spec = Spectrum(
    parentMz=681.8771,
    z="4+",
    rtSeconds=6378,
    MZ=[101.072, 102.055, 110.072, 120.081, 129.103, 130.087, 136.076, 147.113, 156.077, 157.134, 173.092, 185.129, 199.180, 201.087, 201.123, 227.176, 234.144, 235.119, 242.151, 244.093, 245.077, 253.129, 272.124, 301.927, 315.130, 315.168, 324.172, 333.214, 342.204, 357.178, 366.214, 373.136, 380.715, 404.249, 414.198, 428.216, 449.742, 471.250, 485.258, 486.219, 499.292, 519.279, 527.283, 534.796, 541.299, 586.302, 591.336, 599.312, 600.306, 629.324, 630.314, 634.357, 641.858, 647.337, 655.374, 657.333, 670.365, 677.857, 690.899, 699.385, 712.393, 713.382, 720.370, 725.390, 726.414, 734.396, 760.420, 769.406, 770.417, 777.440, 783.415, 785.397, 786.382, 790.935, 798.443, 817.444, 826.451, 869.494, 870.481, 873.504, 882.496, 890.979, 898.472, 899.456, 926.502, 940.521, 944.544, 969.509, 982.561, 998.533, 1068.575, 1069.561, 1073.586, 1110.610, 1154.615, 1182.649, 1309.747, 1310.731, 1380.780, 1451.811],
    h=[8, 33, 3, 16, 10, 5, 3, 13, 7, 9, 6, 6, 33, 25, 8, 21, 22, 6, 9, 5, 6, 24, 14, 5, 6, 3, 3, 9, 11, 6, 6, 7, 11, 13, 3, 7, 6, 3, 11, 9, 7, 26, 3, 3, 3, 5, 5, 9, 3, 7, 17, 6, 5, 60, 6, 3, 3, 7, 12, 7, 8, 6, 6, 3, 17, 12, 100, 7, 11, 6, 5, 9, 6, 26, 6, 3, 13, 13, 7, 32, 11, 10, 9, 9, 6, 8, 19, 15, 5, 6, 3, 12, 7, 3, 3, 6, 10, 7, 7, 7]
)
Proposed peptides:
#1 LLDEQLAVLRSAAAEAEAILQDAVSK (firm, 99%)
Mods: none; Formula: C118H202N32O41; Monoisotopic mass: 2723.4705 Da; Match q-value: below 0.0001; Order not shown by the fragments: L9-A12
Fragment annotation:
ion	m/z
y_7	760.420
y_6	647.337
a_2	199.180
Imm-E	102.055
y_8	873.504
y_5	519.279
b_15²⁺	790.935
internal AE	201.087
y_2	234.144
b_2	227.176
y_9	944.544
y_6-NH3	630.314
b_14²⁺	726.414
internal AAE	272.124
b_16²⁺	826.451
y_4	404.249
y_1	147.113
b_13²⁺	690.899
b_3	342.204
y_7²⁺	380.715
b_8	882.496
y_1-H2O	129.103
b_17²⁺	890.979
b_12	1309.747
internal LDEQ	486.219
internal QL	242.151
internal LA-CO	157.134
y_3	333.214
b_5	599.312
Imm-Q	101.072
b_6	712.393
y_10	1073.586
b_13	1380.780
y_6-H2O	629.324
internal LQDA	428.216
internal DEQ	373.136
b_14	1451.811
y_20-NH3²⁺	998.533
internal LQD	357.178
internal LA	185.129
b_12²⁺	655.374
b_18²⁺	926.502
internal QDA	315.130
internal AE-CO	173.092
internal DE	245.077
y_1-NH3	130.087
internal QD	244.093
b_7	783.415
y_6²⁺	324.172
internal QDAV	414.198
y_6-H2O²⁺	315.168
b_4	471.250
b_16-H2O²⁺	817.444

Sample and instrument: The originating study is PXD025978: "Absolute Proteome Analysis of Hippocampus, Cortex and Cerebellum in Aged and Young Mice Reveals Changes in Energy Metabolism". Organism: Mus musculus. Sample conditions: strain: C57BL/10J; extract: SDS lysate, MED FASP LysC and trypsin digest. Digestion of the proteins employed trypsin. Peptides were fragmented with HCD and the spectra were recorded on Q Exactive HF.